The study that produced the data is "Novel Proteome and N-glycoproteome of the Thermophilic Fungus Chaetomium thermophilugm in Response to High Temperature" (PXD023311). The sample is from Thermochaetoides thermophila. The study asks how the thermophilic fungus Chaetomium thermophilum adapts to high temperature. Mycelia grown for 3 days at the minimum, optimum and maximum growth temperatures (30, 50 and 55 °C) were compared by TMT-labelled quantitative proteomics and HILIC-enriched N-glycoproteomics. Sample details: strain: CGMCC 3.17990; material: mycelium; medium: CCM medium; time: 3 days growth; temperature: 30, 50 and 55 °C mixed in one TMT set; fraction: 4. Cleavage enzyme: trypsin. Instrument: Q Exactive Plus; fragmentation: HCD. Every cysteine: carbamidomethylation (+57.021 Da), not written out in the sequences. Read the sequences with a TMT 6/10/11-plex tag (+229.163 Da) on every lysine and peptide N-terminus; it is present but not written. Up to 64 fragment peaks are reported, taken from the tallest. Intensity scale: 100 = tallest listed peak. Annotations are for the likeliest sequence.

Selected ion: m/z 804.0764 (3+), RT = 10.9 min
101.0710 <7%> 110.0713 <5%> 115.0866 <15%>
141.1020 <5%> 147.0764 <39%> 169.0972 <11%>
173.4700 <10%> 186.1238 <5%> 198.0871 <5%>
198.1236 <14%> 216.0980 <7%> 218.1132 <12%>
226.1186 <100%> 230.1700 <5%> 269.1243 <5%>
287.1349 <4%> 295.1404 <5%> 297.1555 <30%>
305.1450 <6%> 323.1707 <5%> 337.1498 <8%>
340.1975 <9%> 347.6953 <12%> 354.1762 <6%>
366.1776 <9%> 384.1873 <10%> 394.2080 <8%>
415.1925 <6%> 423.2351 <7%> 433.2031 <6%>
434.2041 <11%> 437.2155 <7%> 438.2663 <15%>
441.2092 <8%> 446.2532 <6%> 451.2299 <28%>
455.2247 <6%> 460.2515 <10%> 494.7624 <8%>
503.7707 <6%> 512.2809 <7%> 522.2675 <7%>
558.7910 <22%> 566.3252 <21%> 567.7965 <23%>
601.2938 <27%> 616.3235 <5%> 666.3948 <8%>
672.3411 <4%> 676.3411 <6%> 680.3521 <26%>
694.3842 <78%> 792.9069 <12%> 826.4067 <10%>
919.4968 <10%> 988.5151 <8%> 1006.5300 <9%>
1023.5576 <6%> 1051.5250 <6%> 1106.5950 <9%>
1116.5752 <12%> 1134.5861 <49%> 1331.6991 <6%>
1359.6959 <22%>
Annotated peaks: 147.08 (y1+ +Q), 218.11 (y2+ +A), 305.15 (y3+ +S), 433.20 (y4+ +Q), 601.29 (y6+ +PA), 826.41 (y8+ +PQ), 1051.53 (y10+ +PQ), 438.27 (b2+ +AH), 566.33 (b3+ +Q), 694.38 (b4+ +Q), 347.70 (b4++), 919.50 (b6+ +PQ), 460.25 (b6++), 1006.53 (b7+ +S), 503.77 (b7++), 1134.59 (b8+ +Q), 567.80 (b8++), 616.32 (b9++ +P), 1359.70 (b10+ +Q), 680.35 (b10++), 792.91 (b12++ +PQ), 287.13 (y3-H2O+), 415.19 (y4-H2O+), 988.52 (b7-H2O+), 494.76 (b7-H2O++), 1116.58 (b8-H2O+), 558.79 (b8-H2O++), 1106.60 (a8+), 1331.70 (a10+), 141.10 (internal PA-CO), 169.10 (internal PA), 198.09 (internal QS-H2O), 198.12 (internal QP-CO), 216.10 (internal QS), 226.12 (internal QP), 297.16 (internal QPA), 323.17 (internal PQP), 354.18 (internal QQP), 384.19 (internal PAQS), 394.21 (internal PQPA), 441.21 (internal QPQS), 451.23 (internal QPQP), 455.22 (internal PAQSA), 522.27 (internal PQPAQ), 676.34 (internal PQPQPQ), 101.07 (Q immonium), 110.07 (H immonium), 230.17 (whole tag)
Peptide call: AHQQPQSQPQPQPQPAQSAQ
Confidence: very strong, 99%
Competing matches: none
Elemental formula: C99[13C]4H161N32[15N]O34; Calculated mass: 2409.1988 Da; Cleavages seen: 14 of 19; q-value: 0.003; From protein: mRNA-capping enzyme subunit beta (CTHT_0018180, G0S2R4); Position in protein: 446-465; Protein's organism: Chaetomium thermophilum; Measured neutral mass: 2409.207 Da; Termini: one end was not made by the enzyme; Residues the ladder does not order: A1-H2, P5-Q6, P11-Q12, P13-Q14, P15-A16